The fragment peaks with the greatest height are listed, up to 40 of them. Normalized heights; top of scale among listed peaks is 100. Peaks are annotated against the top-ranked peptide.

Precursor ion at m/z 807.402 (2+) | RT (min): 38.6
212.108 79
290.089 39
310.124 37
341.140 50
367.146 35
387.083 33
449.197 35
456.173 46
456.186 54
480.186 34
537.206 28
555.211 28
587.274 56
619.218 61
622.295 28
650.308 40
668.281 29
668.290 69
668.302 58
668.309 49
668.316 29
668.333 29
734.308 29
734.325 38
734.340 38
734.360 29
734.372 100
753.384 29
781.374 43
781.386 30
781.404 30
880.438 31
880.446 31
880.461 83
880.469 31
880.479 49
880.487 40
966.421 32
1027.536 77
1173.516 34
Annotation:
587.274,y5
734.340,y6
310.124,b3
555.211,b6
668.302,b7
781.386,b8
880.446,b9
1027.536,b10
480.186,b5-H2O
537.206,b6-H2O
650.308,b7-H2O
753.384,a8
456.173,internal PNED
Best candidate: DHGSTGILVFPNEDL
ID confidence: highly likely, 90%
Modified residues: none | Formula: C71H108N18O25 | Explained intensity: 31% | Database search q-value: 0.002

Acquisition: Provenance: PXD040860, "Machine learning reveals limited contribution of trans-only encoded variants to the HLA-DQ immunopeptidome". Sample species: Homo sapiens. Recorded for this sample: run type: fraction series; strain: IHW09063; material: HLA-homozygous B lymphoblastoid cells; medium: RPMI with 15% fetal bovine serum and sodium pyruvate; extract: HLA-DQ-bound peptides (SPVL3 antibody affinity eluate); fraction: RP-HPLC fraction 24. Enzyme field: none; sample not digested. Instrument of acquisition: TripleTOF 5600.